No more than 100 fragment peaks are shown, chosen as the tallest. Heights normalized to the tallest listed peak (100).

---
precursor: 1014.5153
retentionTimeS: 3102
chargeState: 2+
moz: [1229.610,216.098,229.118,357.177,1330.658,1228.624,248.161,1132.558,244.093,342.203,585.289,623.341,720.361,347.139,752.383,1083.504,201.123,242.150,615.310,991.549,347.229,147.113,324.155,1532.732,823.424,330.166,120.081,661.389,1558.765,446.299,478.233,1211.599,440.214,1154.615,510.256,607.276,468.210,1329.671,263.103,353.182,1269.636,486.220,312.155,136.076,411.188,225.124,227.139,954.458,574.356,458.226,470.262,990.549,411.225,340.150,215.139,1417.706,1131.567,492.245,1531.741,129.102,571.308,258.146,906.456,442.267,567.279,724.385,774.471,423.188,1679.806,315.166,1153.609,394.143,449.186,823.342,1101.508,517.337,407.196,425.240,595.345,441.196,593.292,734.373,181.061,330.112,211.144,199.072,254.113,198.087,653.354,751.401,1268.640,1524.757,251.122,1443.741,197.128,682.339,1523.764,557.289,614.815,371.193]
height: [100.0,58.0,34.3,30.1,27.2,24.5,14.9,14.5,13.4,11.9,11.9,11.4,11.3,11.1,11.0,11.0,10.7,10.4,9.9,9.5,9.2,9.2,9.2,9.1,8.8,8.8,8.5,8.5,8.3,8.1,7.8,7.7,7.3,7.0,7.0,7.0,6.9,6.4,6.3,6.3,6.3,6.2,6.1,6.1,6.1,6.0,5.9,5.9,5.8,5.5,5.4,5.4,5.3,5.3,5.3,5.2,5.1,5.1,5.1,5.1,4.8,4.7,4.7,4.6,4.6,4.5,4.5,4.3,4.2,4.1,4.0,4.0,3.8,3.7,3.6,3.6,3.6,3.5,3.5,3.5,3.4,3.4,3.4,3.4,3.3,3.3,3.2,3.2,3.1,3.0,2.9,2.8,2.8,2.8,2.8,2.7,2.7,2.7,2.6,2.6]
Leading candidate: VELQDITPPESVLQ[Deamidated]AMEK
Estimated confidence: 0.99
Alternatives: n/a
PTMs: deamidation on Q14
Elemental formula: C88H146N20O32S
Calculated monoisotopic mass: 2027.0133 Da
Share of listed intensity explained: 48%
Bond coverage: 13 of 17
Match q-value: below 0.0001
Fragment ions:
| m/z | ion |
|---|---|
| 1229.610 | y11 |
| 229.118 | b2 |
| 357.177 | int(LQD) |
| 1330.658 | y12 |
| 1132.558 | y10 |
| 342.203 | b3 |
| 585.289 | b5 |
| 623.341 | int(PPESVL) |
| 720.361 | y6 |
| 201.123 | a2 |
| 615.310 | y11++ |
| 147.113 | y1 |
| 324.155 | int(PPE) |
| 330.166 | int(DIT) |
| 1558.765 | y14 |
| 478.233 | y4 |
| 1211.599 | y11-H2O |
| 510.256 | int(PPESV) |
| 607.276 | y5 |
| 353.182 | int(ELQ-H2O) |
| 486.220 | int(ELQD) |
| 312.155 | int(DIT-H2O) |
| 411.188 | int(PPES) |
| 458.226 | int(QDIT) |
| 470.262 | b4 |
| 129.102 | y1-H2O |
| 258.146 | y2-H2O |
| 906.456 | y8 |
| 442.267 | a4 |
| 567.279 | b5-H2O |
| 407.196 | y3 |
| 1443.741 | y13 |
| 557.289 | a5 |
| 371.193 | int(ELQ) |

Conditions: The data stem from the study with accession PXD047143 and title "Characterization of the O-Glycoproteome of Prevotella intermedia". The origin of the sample is Prevotella intermedia ATCC 25611 = DSM 20706. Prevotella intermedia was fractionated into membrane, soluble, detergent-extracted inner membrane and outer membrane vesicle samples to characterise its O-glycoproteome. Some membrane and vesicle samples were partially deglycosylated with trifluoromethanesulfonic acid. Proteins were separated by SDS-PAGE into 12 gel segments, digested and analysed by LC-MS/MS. The digesting enzyme was trypsin. The peptides were measured on Orbitrap Fusion Lumos.